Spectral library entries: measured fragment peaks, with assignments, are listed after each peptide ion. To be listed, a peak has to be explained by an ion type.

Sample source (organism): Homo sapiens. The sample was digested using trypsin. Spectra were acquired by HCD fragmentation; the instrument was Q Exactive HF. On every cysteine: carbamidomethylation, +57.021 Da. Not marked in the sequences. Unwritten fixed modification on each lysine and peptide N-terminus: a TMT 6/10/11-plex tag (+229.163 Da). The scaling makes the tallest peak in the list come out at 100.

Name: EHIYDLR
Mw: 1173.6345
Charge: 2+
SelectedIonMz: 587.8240
mzs: [110.072, 112.087, 136.076, 158.092, 175.119, 223.155, 230.170, 251.150, 271.176, 288.203, 331.217, 359.212, 444.226, 468.276, 496.271, 529.240, 581.360, 609.356, 772.419, 816.436, 887.445]
intensities: [15, 4, 32, 12, 42, 10, 27, 6, 12, 100, 12, 26, 4, 12, 50, 7, 7, 13, 5, 5, 17]
ann: ["H immonium", "R-NH3 immonium", "Y immonium", "y1-NH3", "y1", "int. HI-CO", "intact tag", "int. HI", "y2-NH3", "y2", "a1", "b1", "b5^2+", "a2", "b2", "int. HIYD", "a3", "b3", "b4", "y6", "b5"]
Confidence: secure, 99%

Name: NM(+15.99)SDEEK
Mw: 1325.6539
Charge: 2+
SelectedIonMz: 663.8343
mzs: [230.170, 316.218, 344.213, 376.276, 427.250, 505.318, 514.282, 616.351, 629.309, 631.835, 634.361, 693.307, 749.387, 758.351, 818.409, 836.419, 887.393, 919.457]
intensities: [73, 40, 18, 24, 7, 13, 3, 5, 31, 100, 24, 2, 14, 9, 2, 13, 8, 13]
ann: ["intact tag", "a1", "b1", "y1", "b2-CH4SO", "y2", "b3-CH4SO", "y3-H2O", "b4-CH4SO", "precursor-CH4SO^2+", "y3", "b4", "y4", "b5-CH4SO", "y5-H2O", "y5", "b6-CH4SO", "y6-CH4SO"]
Confidence: secure, 99%

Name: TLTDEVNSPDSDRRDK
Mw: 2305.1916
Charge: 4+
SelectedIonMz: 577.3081
mzs: [230.170, 268.506, 331.217, 335.859, 376.275, 393.742, 402.256, 444.302, 494.280, 527.339, 545.349, 652.841, 660.376, 761.423, 789.418, 888.487, 979.496]
intensities: [100, 22, 18, 13, 77, 11, 13, 21, 8, 8, 14, 8, 97, 17, 67, 9, 15]
ann: ["intact tag", "y4^3+", "b1", "y6^3+", "y1", "y4-NH3^2+", "y4^2+", "b2", "y6-H2O^2+", "b3-H2O", "b3", "y9^2+", "b4", "a5", "b5", "b6", "y15-H2O^2+"]
Confidence: secure, 99%